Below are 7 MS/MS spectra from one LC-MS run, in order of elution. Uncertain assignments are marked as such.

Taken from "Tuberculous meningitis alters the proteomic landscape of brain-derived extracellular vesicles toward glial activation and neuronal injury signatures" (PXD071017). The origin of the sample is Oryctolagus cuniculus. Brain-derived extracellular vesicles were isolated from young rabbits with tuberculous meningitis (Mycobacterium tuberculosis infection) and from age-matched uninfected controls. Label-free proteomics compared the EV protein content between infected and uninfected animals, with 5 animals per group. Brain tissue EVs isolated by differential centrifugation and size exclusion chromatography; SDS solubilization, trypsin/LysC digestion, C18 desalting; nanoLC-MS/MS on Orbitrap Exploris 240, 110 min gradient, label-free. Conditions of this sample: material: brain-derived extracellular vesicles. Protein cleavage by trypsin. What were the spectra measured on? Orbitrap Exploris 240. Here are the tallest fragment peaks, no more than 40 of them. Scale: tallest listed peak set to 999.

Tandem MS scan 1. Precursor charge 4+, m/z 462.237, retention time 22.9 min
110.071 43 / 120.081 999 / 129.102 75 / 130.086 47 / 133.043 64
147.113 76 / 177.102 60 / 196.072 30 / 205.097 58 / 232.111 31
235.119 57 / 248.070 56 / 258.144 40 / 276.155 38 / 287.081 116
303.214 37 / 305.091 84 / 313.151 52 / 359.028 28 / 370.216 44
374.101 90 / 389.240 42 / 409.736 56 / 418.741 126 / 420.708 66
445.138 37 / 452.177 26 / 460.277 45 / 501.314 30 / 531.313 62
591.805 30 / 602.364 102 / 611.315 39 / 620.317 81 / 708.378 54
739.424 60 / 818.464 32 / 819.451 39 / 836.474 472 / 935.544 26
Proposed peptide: GAAAAAPSGPGAHGGGGALDKR [60%]
Precursor neutral mass: 1844.919 Da
Peak annotations: 110.071 is imm. H, 303.214 is y2, 602.364 is y5

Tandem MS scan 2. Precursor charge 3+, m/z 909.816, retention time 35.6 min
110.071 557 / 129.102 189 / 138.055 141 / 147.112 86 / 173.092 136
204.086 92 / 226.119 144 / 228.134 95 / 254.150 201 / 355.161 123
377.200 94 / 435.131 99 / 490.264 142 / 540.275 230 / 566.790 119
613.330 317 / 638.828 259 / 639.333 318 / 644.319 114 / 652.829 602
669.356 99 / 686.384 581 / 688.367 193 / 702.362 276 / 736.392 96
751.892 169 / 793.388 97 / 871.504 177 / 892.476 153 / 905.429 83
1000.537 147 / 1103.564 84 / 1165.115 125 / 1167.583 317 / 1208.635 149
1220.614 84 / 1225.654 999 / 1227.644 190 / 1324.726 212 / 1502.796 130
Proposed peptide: ATVQGAQHVFQHVVPQEGKPVTNQK [99%]
Theoretical neutral mass: 2726.4252 Da
Matched intensity: 77%
Precursor neutral mass: 2726.426 Da
Peak annotations: 110.071 is imm. H, 129.102 is y1-H2O, 147.112 is y1, 173.092 is b2, 226.119 is internal PQ, 228.134 is internal VQ, 254.150 is b3-H2O, 355.161 is internal PQE, 490.264 is y4, 540.275 is internal PQEGK, 613.330 is y11++, 644.319 is b12-NH3++, 652.829 is b12++, 669.356 is y6-NH3, 686.384 is y6, 702.362 is b13++, 751.892 is b14++, 793.388 is b8, 871.504 is y8, 892.476 is b9, 1000.537 is y9, 1167.583 is b11, 1208.635 is y11-NH3, 1225.654 is y11, 1324.726 is y12, 1502.796 is b14

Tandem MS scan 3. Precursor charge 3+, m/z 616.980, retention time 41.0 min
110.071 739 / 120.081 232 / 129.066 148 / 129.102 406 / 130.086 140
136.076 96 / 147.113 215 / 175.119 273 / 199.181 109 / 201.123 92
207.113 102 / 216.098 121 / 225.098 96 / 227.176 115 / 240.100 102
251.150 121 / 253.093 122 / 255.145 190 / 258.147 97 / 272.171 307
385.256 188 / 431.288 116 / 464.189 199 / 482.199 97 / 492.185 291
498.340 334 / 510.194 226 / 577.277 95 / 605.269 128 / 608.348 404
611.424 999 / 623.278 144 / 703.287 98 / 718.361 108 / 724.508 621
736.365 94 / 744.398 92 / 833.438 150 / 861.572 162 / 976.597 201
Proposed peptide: DKTDDQVTIDSALATQK [60%]
Precursor neutral mass: 1847.918 Da
Peak annotations: 129.102 is y1-H2O, 130.086 is y1-NH3, 147.113 is y1, 258.147 is y2-NH3, 703.287 is b6, 833.438 is y8
Probable co-eluting peptide: EQDHIIIIPR [z=2] - 175.119 is y1, 272.171 is y2, 385.256 is y3, 498.340 is y4, 510.194 is b4, 611.424 is y5, 623.278 is b5, 724.508 is y6, 736.365 is b6, 861.572 is y7, 976.597 is y8

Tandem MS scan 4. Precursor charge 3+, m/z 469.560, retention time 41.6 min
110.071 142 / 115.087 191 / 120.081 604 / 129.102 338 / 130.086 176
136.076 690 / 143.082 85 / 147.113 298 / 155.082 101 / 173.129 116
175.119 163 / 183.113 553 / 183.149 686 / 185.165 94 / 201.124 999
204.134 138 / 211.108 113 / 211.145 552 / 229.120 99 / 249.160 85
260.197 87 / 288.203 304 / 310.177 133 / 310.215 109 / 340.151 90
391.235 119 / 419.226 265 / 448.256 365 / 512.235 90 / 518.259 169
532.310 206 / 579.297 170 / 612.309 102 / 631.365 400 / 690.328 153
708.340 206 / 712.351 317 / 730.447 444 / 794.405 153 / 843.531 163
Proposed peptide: SGDFQLFSSPHGK [90%]
Theoretical neutral mass: 1405.6626 Da
Matched intensity: 18%
Precursor neutral mass: 1405.658 Da
Peak annotations: 110.071 is imm. H, 120.081 is imm. F, 129.102 is y1-H2O, 130.086 is y1-NH3, 147.113 is y1, 204.134 is y2, 612.309 is y6
Probable co-eluting peptide: EVEMGPFK [z=2] - 229.120 is b2, 391.235 is y3, 448.256 is y4, 579.297 is y5, 708.340 is y6

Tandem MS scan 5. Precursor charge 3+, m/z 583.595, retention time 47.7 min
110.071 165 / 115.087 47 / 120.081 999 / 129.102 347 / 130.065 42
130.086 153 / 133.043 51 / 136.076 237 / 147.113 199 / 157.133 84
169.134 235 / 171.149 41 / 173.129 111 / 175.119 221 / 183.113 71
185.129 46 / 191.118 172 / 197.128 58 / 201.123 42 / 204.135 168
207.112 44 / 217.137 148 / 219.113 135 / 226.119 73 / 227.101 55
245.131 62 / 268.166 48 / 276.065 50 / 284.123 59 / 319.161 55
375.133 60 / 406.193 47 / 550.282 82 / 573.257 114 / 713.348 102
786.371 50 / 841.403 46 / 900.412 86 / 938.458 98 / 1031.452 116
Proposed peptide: LMVDC[+57.0215]VMNNVTC[+57.0215]HR [90%]
Theoretical neutral mass: 1747.7626 Da
Matched intensity: 20%
Precursor neutral mass: 1747.763 Da
Peak annotations: 110.071 is imm. H, 133.043 is imm. C(cam), 175.119 is y1, 217.137 is a2, 245.131 is b2, 573.257 is y4, 786.371 is y6, 900.412 is y7, 1031.452 is y8

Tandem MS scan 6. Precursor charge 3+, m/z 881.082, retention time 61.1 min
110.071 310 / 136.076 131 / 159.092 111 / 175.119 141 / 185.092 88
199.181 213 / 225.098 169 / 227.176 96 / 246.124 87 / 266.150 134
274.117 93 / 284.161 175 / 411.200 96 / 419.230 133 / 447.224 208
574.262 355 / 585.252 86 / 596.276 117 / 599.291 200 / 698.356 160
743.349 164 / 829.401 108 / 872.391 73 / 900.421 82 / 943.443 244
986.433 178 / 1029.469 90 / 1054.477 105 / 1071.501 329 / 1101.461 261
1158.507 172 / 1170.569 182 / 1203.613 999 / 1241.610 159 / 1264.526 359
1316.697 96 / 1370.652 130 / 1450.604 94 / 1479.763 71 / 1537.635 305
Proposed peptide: HSSVYPTQEELEAVQNMVSHAER [99%]
Theoretical neutral mass: 2640.2238 Da
Matched intensity: 47%
Precursor neutral mass: 2640.224 Da
Peak annotations: 110.071 is imm. H, 136.076 is imm. Y, 175.119 is y1, 225.098 is b2, 411.200 is b4, 447.224 is internal SVYP, 574.262 is b5, 585.252 is internal PTQEE, 599.291 is y5, 698.356 is y6, 829.401 is y7, 900.421 is b8, 943.443 is y8, 1029.469 is b9, 1054.477 is y9-NH3, 1071.501 is y9, 1158.507 is b10, 1170.569 is y10, 1241.610 is y11, 1370.652 is y12

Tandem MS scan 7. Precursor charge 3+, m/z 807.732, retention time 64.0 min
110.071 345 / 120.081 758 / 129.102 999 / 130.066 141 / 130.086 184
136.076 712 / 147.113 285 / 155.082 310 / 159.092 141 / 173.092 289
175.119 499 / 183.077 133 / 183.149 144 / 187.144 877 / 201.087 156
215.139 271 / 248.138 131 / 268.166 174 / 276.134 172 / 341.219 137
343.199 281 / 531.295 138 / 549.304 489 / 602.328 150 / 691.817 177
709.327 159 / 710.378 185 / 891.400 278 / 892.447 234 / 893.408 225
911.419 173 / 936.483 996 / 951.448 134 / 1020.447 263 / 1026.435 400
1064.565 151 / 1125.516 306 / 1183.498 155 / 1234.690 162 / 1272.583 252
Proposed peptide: IINIQLEDEGLYEC[+57.0215]EAENIR [90%]
Theoretical neutral mass: 2420.1530 Da
Matched intensity: 19%
Precursor neutral mass: 2420.174 Da
Peak annotations: 136.076 is imm. Y, 175.119 is y1, 341.219 is b3, 531.295 is y4, 602.328 is y5, 891.400 is y7, 1020.447 is y8, 1183.498 is y9